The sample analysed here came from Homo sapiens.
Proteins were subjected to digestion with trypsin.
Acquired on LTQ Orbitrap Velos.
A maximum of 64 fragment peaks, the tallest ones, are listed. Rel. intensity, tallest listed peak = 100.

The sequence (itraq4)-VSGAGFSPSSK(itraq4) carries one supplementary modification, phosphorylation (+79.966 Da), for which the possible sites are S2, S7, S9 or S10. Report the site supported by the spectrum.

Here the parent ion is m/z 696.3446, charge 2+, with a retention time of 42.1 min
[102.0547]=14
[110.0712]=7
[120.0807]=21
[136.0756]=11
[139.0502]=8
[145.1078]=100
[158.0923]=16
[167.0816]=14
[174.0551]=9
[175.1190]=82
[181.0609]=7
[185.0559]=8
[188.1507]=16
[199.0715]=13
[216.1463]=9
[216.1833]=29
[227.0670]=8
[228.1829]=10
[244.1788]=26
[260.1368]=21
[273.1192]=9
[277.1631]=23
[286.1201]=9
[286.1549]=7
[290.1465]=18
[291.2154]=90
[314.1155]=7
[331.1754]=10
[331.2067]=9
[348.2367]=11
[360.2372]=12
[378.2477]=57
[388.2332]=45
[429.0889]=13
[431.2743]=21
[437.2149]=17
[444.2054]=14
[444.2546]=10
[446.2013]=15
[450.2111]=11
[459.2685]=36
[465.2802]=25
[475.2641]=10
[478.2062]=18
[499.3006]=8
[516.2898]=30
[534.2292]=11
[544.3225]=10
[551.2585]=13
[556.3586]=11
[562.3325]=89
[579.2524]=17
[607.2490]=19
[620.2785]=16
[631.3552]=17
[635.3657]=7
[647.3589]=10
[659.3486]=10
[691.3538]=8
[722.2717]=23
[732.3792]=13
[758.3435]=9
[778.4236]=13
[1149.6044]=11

Looking at y_3 at 465.2802 and y_4 at 562.3325, the match is with S7, not with S9. Judged by y_2 at 378.2477, y_3 at 465.2802 and y_4 at 562.3325, the fit is to S7 and not to S10. A fit to b_3 at 388.2332, b_4 at 459.2685 and b_5 at 516.2898 is obtained with S7 and not with S2. Answer: S7 ((itraq4)-VSGAGFS(ph)PSSK(itraq4)).

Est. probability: 99%
Fragment annotation:
| m/z | ion |
|---|---|
| 120.0807 | immonium F |
| 145.1078 | tag ion |
| 216.1833 | a_1 |
| 244.1788 | b_1 |
| 273.1192 | SGAG internal |
| 291.2154 | y_1 |
| 331.2067 | b_2 |
| 360.2372 | a_3 |
| 378.2477 | y_2 |
| 388.2332 | b_3 |
| 431.2743 | a_4 |
| 459.2685 | b_4 |
| 465.2802 | y_3 |
| 516.2898 | b_5 |
| 544.3225 | y_4-H2O |
| 562.3325 | y_4 |
| 631.3552 | y_5-H3PO4 |
| 647.3589 | precursor-H3PO4²⁺ |
| 732.3792 | b_7-H3PO4 |
| 778.4236 | y_6-H3PO4 |